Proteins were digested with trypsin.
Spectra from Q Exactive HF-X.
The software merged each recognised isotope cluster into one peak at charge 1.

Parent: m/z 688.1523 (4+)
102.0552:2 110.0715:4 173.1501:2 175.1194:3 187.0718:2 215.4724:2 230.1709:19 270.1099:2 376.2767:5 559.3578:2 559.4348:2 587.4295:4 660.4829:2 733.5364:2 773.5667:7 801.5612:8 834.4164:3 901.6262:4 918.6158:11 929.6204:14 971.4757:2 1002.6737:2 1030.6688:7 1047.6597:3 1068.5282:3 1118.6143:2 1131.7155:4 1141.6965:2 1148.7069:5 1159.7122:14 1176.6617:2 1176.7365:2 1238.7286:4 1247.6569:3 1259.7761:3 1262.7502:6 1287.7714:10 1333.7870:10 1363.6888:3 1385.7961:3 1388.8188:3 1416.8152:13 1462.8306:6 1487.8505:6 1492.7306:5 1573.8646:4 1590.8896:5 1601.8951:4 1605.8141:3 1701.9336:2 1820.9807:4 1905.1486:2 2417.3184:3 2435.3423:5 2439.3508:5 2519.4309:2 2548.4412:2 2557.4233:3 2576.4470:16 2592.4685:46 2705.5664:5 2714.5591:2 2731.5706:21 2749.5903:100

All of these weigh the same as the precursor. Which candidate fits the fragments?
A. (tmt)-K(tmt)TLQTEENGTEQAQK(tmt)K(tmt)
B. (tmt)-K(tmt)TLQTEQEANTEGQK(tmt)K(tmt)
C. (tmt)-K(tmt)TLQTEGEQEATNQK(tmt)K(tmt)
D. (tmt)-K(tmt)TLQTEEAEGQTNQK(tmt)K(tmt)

(tmt)-K(tmt)TLQTEQEANTEGQK(tmt)K(tmt) (B). b and y ions with a match: 9 for A, 19 for B, 9 for C and 9 for D.

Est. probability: 0.99
Fragment annotation: 102.06 imm(E), 230.17 tag ion, 376.28 y1, 559.43 a1, 587.43 b1, 660.48 a2, 733.54 y2, 773.57 a3, 801.56 b3, 901.63 a4, 918.62 y4, 929.62 b4, 1002.67 a5, 1030.67 b5, 1047.66 y5, 1131.72 a6, 1141.70 b6-H2O, 1148.71 y6, 1159.71 b6, 1259.78 a7, 1262.75 y7, 1287.77 b7, 1333.79 y8, 1388.82 a8, 1416.82 b8, 1462.83 y9, 1487.85 b9, 1573.86 y10-NH3, 1590.89 y10, 1601.90 b10, 1701.93 y11-H2O, 1820.98 y12, 2749.59 prec